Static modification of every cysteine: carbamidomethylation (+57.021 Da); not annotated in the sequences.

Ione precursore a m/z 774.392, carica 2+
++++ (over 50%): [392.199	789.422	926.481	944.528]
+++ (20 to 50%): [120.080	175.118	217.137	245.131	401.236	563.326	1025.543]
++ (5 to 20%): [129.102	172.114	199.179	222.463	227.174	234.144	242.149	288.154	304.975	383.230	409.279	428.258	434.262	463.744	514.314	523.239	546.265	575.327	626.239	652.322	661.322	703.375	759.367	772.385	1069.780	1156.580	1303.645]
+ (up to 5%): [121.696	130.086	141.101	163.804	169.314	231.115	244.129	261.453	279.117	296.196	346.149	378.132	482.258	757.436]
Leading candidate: MLFMVHPEYRPK
Conf.: firm
Modified residues: none
Calculated mass: 1546.7789 Da
Backbone bonds with an ion: 6 of 11
Order taken from the database: M1-L2, P7-E8, Y9-K12
Interpreted peaks:
  789.422 y6
  392.199 b3
  926.481 y7
  217.137 a2
  245.131 b2
  1025.543 y8
  120.080 immonium F
  563.326 y4
  523.239 b4
  1156.580 y9
  463.744 y7++
  772.385 y6-NH3
  1303.645 y10
  129.102 y1-H2O
  546.265 PEYR internal
  652.322 y10++
  759.367 b6
  231.115 MV internal
  279.117 FM internal
  130.086 y1-NH3

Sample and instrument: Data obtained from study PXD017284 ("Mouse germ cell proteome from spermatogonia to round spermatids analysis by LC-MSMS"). The material is from Mus musculus. The sample: material: male germ cells; fraction: fraction 5. The digesting enzyme was trypsin. Precursors were fragmented using HCD; instrument: Q Exactive HF.